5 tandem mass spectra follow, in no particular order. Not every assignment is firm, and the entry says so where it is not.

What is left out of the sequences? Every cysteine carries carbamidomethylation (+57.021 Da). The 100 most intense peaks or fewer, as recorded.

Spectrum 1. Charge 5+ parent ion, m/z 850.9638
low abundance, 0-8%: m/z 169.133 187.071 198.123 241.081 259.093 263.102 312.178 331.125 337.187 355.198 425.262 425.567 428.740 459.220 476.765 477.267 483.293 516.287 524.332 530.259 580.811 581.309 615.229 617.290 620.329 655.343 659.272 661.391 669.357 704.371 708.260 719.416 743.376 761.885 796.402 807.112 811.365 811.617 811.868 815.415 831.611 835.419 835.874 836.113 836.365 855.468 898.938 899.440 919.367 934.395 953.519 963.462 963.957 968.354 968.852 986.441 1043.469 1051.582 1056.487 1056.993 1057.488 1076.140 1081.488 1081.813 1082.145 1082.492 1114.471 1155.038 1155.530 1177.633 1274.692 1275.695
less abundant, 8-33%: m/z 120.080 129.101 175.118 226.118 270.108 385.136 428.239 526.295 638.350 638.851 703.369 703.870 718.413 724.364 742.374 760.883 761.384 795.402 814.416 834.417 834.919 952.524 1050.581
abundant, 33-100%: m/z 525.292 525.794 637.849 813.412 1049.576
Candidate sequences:
* GSGEKPVSAPGDDTES[Phospho]LHS[Phospho]QGEEEFDMPQPPHGHVLHR, tentative
* GSGEKPVSAPGDDT[Phospho]ESLHS[Phospho]QGEEEFDMPQPPHGHVLHR, speculative
* GSGEKPVSAPGDDT[Phospho]ES[Phospho]LHSQGEEEFDMPQPPHGHVLHR, speculative
Assignments (best match):
immonium F	120.080
y1	175.118
int. GE	187.071
int. PQ-CO	198.123
int. PQ	226.118
int. EE-H2O	241.081
int. EE	259.093
int. FD	263.102
int. PGD	270.108
y2	312.178
b4	331.125
int. EKP-H2O	337.187
int. EKP	355.198
int. PGDD	385.136
y3	425.262
y11+++	425.567
y7++	428.239
y7++ 13C	428.740
b5	459.220
y8++	476.765
y8++ 13C	477.267
y4	524.332
y9++	525.292
y9++ 13C	525.794
y9++ 13C2	526.295
y10-NH3++	580.811
y10-NH3++ 13C	581.309
int. PGDDTE	615.229
y11++	637.849
y11++ 13C	638.350
y11++ 13C2	638.851
b7	655.343
y5	661.391
y12++	703.369
y12++ 13C	703.870
y12++ 13C2	704.371
y6	718.413
y6 13C	719.416
b8-H2O	724.364
b8	742.374
b8 13C	743.376
y13++	760.883
y13++ 13C	761.384
y13++ 13C2	761.885
b9-H2O	795.402
b9-H2O 13C	796.402
b9	813.412
b9 13C	814.416
b9 13C2	815.415
y14++	834.417
y14++ 13C	834.919
y14++ 13C2	835.419
y7	855.468
y15++	898.938
y15++ 13C	899.440
y8	952.524
y8 13C	953.519
y16++	963.462
y16++ 13C	963.957
y9	1049.576
y9 13C	1050.581
y9 13C2	1051.582
y18++	1056.487
y18++ 13C	1056.993
y18++ 13C2	1057.488
y20-H3PO4++	1155.038
y20-H3PO4++ 13C	1155.530
y10	1177.633
y11	1274.692
y11 13C	1275.695

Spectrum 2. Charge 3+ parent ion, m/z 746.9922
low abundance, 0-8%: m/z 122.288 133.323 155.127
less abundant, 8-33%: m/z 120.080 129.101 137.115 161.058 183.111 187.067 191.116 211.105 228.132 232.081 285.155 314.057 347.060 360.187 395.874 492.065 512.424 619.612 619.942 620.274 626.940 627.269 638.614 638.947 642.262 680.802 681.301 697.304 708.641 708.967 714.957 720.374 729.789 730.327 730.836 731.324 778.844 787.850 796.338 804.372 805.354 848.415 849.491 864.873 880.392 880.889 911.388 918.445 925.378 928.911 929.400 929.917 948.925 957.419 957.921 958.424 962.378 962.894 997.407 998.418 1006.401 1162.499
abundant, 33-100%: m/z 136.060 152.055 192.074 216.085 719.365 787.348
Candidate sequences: unassigned

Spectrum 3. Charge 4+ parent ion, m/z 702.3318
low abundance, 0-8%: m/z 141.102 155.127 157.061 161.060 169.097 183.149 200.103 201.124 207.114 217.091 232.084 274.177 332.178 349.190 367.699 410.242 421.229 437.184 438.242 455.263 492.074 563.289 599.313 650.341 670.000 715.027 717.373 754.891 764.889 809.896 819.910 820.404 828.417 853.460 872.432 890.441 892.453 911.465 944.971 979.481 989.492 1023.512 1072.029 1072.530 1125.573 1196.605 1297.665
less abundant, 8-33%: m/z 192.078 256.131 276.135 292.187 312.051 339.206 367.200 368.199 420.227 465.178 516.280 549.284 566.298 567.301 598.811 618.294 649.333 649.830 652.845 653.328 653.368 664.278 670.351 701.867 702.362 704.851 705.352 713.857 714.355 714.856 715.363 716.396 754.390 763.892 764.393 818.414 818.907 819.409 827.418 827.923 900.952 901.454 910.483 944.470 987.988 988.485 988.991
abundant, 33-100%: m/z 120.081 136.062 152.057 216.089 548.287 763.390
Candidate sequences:
* SS[Phospho]PIAQPASSFQVETASQGHSISHHK[Label:13C(6)15N(2)], fair
* S[Phospho]SPIAQPASSFQVETASQGHSISHHK[Label:13C(6)15N(2)], speculative
Assignments (best match):
immonium F	120.081
int. PA-CO	141.102
y1	155.127
b2-H3PO4	157.061
int. PA	169.097
int. AQ	200.103
int. SI	201.124
int. PAS	256.131
y2-H2O	274.177
int. FQ	276.135
y2	292.187
b4-H3PO4	367.200
int. AQPA	368.199
int. PIAQ	410.242
a4	437.184
b5-H3PO4	438.242
b4	465.178
y4	516.280
y10++	563.289
b6-H3PO4	566.298
b6-H3PO4 13C	567.301
y11++	598.811
y11++ 13C	599.313
int. PASSFQ	618.294
y12++	649.333
y12++ 13C	649.830
y12++ 13C2	650.341
b6	664.278
y13-H2O++	704.851
y13-NH3++	705.352
y13++	713.857
y13++ 13C	714.355
y13++ 13C2	714.856
y20+++	715.027
y20+++ 13C	715.363
y6	716.396
y14-H2O++	754.390
y14-H2O++ 13C	754.891
y14++	763.390
y14++ 13C	763.892
y14++ 13C2	764.393
y14++ 13C3	764.889
y15-H2O++	818.414
y15-NH3++	818.907
y15-NH3++ 13C	819.409
y15-NH3++ 13C2	819.910
y15-NH3++ 13C3	820.404
y15++	827.418
y15++ 13C	827.923
y15++ 13C2	828.417
y7	853.460
y16++	900.952
y16++ 13C	901.454
y8	910.483
y17++	944.470
y17++ 13C	944.971
y18-NH3++	979.481
y18++	987.988
y18++ 13C	988.485
y18++ 13C2	988.991
y18++ 13C3	989.492
y19++	1023.512
y20++	1072.029
y20++ 13C	1072.530
y10	1125.573
y11	1196.605
y12	1297.665

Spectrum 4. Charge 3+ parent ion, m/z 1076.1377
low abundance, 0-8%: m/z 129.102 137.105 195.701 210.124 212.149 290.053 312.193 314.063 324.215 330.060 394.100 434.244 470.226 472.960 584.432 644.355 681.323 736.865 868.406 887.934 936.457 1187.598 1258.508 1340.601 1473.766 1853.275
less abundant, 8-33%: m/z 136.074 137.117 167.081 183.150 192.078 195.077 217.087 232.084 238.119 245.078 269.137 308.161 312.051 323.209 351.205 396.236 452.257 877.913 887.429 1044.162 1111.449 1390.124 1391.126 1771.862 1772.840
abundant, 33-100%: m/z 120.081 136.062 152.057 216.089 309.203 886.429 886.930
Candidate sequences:
* AS[Phospho]PITNDGEDEFVPSDGLDK[Label:13C(6)15N(2)]DEYTFSPGK[Label:13C(6)15N(2)], good
* ASPIT[Phospho]NDGEDEFVPSDGLDK[Label:13C(6)15N(2)]DEYTFSPGK[Label:13C(6)15N(2)], speculative
Chemical formula: C124[13C]12H201N28[15N]4O56P; Order taken from the database: A1-V13, P14-D16, G17-D19, K20-D21, E22-Y23, T24-F25, G28-K29
Assignments (best match):
immonium F	120.081
immonium Y	136.074
y1-H2O	137.117
y2	212.149
b3-H3PO4	238.119
y3	309.203
int. PIT	312.193
b4-H3PO4	351.205
y4	396.236
b5-H3PO4	452.257
int. PSDGL	470.226
y6	644.355
b7-H3PO4	681.323
y13++	736.865
y16-NH3++	877.913
y16++	886.429
y16++ 13C	886.930
y16++ 13C2	887.429
y16++ 13C3	887.934
y8	936.457
b11-H3PO4	1111.449
y10	1187.598
b12-H3PO4	1258.508
y16	1771.862
y16 13C	1772.840

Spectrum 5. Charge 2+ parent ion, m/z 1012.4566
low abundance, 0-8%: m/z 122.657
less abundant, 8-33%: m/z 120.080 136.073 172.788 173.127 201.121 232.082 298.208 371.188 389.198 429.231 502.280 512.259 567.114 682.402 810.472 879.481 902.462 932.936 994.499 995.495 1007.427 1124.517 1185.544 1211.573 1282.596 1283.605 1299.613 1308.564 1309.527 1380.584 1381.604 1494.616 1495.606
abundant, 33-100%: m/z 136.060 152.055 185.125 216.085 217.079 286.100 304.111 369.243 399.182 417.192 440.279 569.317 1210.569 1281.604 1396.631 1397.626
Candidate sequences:
* SESLIDASEDS[Phospho]QLEAAIR[Label:13C(6)15N(4)], firm
Chemical formula: C73[13C]6H133N18[15N]4O37P; Order taken from the database: S1-E2, D6-A7, S8-Q12
Assignments:
int. SL-CO	173.127
y1	185.125
int. SL	201.121
b2	217.079
b3-H2O	286.100
y2	298.208
b3	304.111
y3	369.243
int. QLE	371.188
a4	389.198
b4-H2O	399.182
b4	417.192
int. SLID	429.231
y4	440.279
b5-H2O	512.259
y5	569.317
y6	682.402
y8-H3PO4	879.481
y9-H3PO4	994.499
y9-H3PO4 13C	995.495
y11-H3PO4	1210.569
y11-H3PO4 13C	1211.573
y12-H3PO4	1281.604
y12-H3PO4 13C	1282.596
y12-H3PO4 13C2	1283.605
y11	1308.564
y13-H3PO4	1396.631
y13-H3PO4 13C	1397.626
y13	1494.616
y13 13C	1495.606

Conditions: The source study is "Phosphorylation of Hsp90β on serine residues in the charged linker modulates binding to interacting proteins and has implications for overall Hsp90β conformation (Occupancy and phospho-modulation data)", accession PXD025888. The specimen is from Homo sapiens. Instrument of acquisition: Orbitrap Fusion.